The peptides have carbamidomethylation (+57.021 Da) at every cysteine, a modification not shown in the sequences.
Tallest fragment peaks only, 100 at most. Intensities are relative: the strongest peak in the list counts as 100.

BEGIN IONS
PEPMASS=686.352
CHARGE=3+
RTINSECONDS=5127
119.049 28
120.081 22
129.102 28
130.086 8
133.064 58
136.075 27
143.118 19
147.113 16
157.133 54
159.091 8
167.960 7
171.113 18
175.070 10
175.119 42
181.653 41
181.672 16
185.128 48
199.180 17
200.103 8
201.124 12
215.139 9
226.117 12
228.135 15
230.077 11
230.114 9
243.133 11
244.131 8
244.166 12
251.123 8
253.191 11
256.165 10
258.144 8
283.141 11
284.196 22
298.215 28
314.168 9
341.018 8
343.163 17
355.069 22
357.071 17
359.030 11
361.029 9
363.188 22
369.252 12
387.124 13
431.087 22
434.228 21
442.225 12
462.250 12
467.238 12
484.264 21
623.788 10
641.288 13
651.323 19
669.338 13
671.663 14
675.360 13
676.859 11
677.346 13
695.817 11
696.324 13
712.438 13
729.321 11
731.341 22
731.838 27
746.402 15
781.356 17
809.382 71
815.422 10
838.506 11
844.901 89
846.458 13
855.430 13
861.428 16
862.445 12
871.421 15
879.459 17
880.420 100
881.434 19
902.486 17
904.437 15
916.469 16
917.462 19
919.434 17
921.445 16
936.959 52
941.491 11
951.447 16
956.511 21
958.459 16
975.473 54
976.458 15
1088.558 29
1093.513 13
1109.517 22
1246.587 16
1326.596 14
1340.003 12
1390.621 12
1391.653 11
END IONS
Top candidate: ALIAAGVAGSHW[Trp->Kynurenin]EDQLASEK (0.90)
Modified residues: oxidation to kynurenine on W12; Chemical formula: C89H141N25O31; Calculated mass: 2056.0225 Da; Intensity explained: 40%; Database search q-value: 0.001
Explained peaks: 880.420: y17++, 844.901: y16++, 809.382: y15++, 157.133: a2, 936.959: y18++, 185.128: b2, 298.215: b3, 129.102: y1-H2O, 731.838: y13++ M+1, 363.188: y3, 1109.517: y9, 731.341: y13++, 434.228: y4, 919.434: y8, 147.113: y1, 1246.587: y10, 228.135: int AGV, 871.421: y17-H2O++, 696.324: y12++ M+1, 675.360: y6, 369.252: b4, 1390.621: y12, 695.817: y12++, 623.788: y10++, 256.165: int IAA, 258.144: y2-H2O, 159.091: immonium W, 200.103: int AAG, 130.086: y1-NH3

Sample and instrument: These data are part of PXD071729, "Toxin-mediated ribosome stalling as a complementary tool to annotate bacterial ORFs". The sample was taken from Mycobacterium tuberculosis H37Rv. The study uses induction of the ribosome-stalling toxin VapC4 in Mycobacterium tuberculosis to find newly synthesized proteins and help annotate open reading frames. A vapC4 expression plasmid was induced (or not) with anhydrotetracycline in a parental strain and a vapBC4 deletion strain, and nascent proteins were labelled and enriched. Proteins were proteolysed with trypsin. Mass spectrometer used: Orbitrap Eclipse.